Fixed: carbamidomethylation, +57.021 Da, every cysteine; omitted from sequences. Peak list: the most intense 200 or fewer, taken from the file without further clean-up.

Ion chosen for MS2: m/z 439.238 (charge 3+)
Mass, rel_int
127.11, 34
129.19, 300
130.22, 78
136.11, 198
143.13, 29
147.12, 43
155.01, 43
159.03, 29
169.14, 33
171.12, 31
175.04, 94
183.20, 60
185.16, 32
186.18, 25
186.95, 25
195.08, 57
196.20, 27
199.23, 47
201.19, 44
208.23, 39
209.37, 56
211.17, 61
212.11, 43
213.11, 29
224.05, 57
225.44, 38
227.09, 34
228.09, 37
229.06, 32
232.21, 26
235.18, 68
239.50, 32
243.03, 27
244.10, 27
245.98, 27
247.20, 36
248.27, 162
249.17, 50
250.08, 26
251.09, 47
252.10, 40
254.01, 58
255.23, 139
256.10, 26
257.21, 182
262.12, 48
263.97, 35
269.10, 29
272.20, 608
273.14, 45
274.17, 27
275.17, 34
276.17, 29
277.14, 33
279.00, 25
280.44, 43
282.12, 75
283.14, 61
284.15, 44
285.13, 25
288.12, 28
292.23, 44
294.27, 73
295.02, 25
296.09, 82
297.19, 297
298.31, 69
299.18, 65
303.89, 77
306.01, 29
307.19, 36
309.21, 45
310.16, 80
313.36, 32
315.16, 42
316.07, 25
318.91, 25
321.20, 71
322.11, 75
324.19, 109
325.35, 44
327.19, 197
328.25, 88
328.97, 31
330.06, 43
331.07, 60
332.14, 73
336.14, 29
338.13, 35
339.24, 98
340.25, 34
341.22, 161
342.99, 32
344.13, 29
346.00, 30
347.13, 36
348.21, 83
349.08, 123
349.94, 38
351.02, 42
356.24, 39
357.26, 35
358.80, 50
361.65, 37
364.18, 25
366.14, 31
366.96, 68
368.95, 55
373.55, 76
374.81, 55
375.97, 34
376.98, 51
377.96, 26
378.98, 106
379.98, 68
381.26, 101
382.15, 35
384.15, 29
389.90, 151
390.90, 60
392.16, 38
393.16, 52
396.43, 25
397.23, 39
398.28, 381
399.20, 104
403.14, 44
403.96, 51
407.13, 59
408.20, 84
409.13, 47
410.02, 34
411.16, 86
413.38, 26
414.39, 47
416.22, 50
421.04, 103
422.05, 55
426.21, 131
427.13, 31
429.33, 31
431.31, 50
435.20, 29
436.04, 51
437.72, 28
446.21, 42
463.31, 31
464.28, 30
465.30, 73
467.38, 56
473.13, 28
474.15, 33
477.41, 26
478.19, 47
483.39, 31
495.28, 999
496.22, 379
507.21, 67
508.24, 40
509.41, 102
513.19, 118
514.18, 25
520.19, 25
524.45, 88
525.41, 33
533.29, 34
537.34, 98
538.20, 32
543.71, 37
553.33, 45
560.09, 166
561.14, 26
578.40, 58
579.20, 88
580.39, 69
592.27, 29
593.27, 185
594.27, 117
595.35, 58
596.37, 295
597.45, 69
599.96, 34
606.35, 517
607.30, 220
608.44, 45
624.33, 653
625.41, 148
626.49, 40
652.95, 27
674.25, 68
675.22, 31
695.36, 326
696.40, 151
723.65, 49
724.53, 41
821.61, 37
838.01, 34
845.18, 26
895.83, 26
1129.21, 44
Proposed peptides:
1. VARPLSVPGS[Phospho]PR: high
Elemental formula: C54H95N18O18P
Monoisotopic mass: 1314.6809 Da
Matched intensity: 39%
Bond coverage: 7 of 11
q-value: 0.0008
Source protein: Glycogen [starch] synthase isoform 2 (GSY2, P27472)
Position in protein: 646-657
Identified fragments:
m/z 175.04: y1
m/z 248.27: y5-H3PO4++
m/z 255.23: y2-NH3
m/z 272.20: y2
m/z 297.19: y5++
m/z 310.16: b3-NH3
m/z 327.19: b3
m/z 341.22: y3-H3PO4
m/z 381.26: y7-H2O++
m/z 398.28: y4-H3PO4
m/z 399.20: y4-H3PO4 isotope
m/z 411.16: b8++
m/z 495.28: y9++ or y5-H3PO4
m/z 496.22: y4
m/z 509.41: a5
m/z 524.45: y10-H3PO4++
m/z 537.34: b5
m/z 538.20: b5 isotope
m/z 560.09: y11-H3PO4++
m/z 593.27: y5
m/z 606.35: b6-H2O
m/z 607.30: b6-H2O isotope
m/z 624.33: b6
m/z 625.41: b6 isotope

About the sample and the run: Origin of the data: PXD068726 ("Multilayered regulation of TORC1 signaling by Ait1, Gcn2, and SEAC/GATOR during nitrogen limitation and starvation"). Organism: Saccharomyces cerevisiae. Protease for the digest: trypsin. The spectra were recorded on Orbitrap Fusion Lumos. Fragments were measured at unit resolution, so match them within 0.5 m/z.